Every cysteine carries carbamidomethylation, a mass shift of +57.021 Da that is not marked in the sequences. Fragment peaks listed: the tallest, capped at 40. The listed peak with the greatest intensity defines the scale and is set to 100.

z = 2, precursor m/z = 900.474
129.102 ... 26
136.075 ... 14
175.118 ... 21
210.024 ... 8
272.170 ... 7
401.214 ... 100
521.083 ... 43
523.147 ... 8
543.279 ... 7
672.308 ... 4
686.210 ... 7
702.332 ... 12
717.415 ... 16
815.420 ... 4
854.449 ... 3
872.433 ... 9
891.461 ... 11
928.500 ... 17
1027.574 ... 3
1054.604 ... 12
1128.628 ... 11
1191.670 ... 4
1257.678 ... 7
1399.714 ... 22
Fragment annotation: 401.21 [y3], 1399.71 [b13], 175.12 [y1], 928.50 [y8], 702.33 [y6], 1128.63 [y10], 891.46 [precursor-H2O(2+)], 872.43 [b8], 1257.68 [y11], 543.28 [b5], 815.42 [y7], 672.31 [b6], 1027.57 [y9]
Possible peptides:
- KGDELETVILSVDPER 0.99
Calculated mass: 1798.9313 Da; Cleavages seen: 8 of 15; Taxon: Pseudomonas putida; Measured neutral mass: 1798.933 Da; Order not fixed by the main ion series: K1-L5, S11-D13, P14-E15

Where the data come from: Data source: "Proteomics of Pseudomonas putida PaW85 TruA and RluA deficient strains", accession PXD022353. The sample material stems from Pseudomonas putida KT2440. Recorded for this sample: strain: PaW85 (KT2440 isogenic); material: whole cells; genotype: rluA deletion; medium: M9 glucose + casamino acids; time: mid-log phase. Protease for the digest: trypsin. The spectra were recorded on LTQ Orbitrap XL.